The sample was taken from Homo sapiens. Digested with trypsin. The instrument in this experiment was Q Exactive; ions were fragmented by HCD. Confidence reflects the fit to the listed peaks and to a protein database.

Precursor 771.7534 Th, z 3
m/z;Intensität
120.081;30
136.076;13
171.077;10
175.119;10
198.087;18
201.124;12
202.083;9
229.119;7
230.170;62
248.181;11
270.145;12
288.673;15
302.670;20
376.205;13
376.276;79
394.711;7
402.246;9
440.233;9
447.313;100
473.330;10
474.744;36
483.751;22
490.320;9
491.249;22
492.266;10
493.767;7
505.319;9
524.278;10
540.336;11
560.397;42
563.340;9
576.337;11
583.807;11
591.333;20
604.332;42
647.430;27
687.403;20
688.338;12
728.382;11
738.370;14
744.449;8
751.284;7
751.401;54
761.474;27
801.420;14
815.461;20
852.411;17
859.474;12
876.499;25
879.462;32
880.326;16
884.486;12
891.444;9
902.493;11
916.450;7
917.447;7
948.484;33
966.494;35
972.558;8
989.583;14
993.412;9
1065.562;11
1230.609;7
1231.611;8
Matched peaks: 376.276 [y1 +K(tmt)], 447.313 [y2 +A], 560.397 [y3 +L], 647.430 [y4 +S], 761.474 [y5 +N], 876.499 [y6 +D], 989.583 [y7 +L], 491.249 [b2 +(tmt)-M(ox)N], 604.332 [b3 +L], 751.401 [b4 +F], 879.462 [b5 +Q], 966.494 [b6 +S], 1065.562 [b7 +V], 744.449 [y5-17], 859.474 [y6-17], 972.558 [y7-17], 540.336 [b3-64], 687.403 [b4-64], 815.461 [b5-64], 902.493 [b6-64], 948.484 [b6-18], 576.337 [a3], 201.124 [int. VT], 202.083 [int. NS], 229.119 [int. LD], 120.081 [imm. F], 230.170 [tag ion]
Best hit: (tmt)-M(ox)NLFQSVTSALDNSLAK(tmt)
Conf.: 99%
Precursor error: -2.9 ppm; Intensity explained: 63%; Bond coverage: 13 of 16; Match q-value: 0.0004; Source protein: 2-oxoisovalerate dehydrogenase subunit beta, mitochondrial (BCKDHB, P21953); Position in protein: 71-87; Precursor neutral mass: 2312.238 Da